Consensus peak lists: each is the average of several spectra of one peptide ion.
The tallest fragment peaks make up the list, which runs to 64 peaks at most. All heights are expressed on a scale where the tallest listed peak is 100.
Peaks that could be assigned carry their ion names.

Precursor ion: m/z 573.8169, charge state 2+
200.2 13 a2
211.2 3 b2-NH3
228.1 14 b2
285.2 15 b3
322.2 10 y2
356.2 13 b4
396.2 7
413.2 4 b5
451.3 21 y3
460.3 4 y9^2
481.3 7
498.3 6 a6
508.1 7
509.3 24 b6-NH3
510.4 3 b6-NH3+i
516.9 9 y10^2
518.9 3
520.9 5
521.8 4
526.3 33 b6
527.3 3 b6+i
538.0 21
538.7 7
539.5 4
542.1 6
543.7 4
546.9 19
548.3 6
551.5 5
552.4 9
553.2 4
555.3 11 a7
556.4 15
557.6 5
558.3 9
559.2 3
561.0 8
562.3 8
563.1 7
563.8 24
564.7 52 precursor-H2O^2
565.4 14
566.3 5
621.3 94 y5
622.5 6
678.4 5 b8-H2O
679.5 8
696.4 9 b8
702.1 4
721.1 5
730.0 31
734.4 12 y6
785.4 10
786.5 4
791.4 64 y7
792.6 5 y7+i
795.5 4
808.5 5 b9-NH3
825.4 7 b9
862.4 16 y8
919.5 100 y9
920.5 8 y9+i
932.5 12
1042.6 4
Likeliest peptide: NLGAGIGIEFR - 99%
Mods: none; Molecular formula: C51H83N15O15; Calculated monoisotopic mass: 1145.6193 Da; Explained intensity: 65%; Bond coverage: 8 of 10; From protein: FACT complex subunit spt16 (spt16, O94267); Location: 355-365

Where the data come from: The sample was obtained from Schizosaccharomyces pombe. The technique used to fragment the peptides was CID. The fragment scans are low resolution (about ±0.5 m/z).